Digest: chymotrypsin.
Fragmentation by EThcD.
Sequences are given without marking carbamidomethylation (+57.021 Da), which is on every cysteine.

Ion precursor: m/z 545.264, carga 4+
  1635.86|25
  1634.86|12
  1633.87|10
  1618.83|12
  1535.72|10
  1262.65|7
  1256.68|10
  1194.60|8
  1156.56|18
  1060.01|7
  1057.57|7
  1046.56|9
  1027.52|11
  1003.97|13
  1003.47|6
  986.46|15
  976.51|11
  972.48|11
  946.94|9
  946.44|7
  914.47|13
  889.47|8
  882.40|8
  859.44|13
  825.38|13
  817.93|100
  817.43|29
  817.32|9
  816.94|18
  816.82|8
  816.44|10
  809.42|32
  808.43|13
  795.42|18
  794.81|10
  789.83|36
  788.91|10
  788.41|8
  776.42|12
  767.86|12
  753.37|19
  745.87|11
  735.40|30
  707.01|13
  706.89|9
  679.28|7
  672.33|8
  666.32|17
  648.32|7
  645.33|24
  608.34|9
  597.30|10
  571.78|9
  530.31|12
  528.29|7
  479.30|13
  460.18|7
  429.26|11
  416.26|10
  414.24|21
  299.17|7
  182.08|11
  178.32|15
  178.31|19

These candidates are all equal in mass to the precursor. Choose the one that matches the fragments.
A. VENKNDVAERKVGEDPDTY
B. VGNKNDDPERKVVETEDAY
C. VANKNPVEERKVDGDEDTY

It is B, VGNKNDDPERKVVETEDAY.

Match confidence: high, 99%
Interpreted peaks:
- y1, 182.08
- c4, 416.26
- c5, 530.31
- c10 2+, 571.78
- z10 2+, 597.30
- c6, 645.33
- c17 3+, 648.32
- b18 3+, 666.32
- z13 2+, 767.86
- z14 2+, 825.38
- z15 2+, 882.40
- c16 2+, 914.47
- z16 2+, 946.44
- z16 2+ 13C, 946.94
- c9, 986.46
- z17 2+, 1003.47
- z17 2+ 13C, 1003.97
- z10+H, 1194.60
- z13+H, 1535.72